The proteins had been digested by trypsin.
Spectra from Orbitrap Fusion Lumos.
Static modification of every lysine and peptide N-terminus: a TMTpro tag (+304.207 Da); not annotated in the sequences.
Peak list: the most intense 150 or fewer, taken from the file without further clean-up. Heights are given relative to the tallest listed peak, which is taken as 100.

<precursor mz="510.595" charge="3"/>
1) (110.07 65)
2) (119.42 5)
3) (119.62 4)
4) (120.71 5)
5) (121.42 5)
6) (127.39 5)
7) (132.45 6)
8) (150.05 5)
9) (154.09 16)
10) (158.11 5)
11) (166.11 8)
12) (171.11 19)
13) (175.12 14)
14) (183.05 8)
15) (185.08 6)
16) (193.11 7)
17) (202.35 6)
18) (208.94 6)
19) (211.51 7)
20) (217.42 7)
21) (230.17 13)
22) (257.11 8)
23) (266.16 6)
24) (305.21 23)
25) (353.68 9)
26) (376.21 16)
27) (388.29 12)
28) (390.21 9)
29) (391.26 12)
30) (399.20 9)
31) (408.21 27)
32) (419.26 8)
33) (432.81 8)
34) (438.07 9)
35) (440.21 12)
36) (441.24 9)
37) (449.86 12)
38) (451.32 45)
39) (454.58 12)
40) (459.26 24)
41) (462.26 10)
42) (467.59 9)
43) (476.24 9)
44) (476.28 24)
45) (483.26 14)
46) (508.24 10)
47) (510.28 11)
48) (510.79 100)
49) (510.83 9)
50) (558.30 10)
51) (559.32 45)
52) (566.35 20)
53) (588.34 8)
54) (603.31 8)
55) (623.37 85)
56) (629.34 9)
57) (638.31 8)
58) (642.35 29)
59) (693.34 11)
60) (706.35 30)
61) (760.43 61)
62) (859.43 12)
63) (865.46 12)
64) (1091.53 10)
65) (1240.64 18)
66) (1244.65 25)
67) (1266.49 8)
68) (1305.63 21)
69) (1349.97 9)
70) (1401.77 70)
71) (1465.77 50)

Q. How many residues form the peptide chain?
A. Number of residues: 8.

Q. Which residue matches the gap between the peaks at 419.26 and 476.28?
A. The gap is 57.02, which matches glycine (G), residue mass 57.02.

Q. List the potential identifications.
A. NGM[+15.9949]M[+15.9949]HGDK, 0.99

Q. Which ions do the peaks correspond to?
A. 623.37 [y3]; 110.07 [imm H]; 760.43 [y4]; 451.32 [y1]; 559.32 [b3-CH4SO]; 706.35 [b4-CH4SO]; 476.28 [b2]; 459.26 [b2-NH3]; 305.21 [whole tag]; 566.35 [y2]; 391.26 [a1]; 419.26 [b1]

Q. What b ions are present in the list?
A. b1 and b2.

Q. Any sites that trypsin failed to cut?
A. None.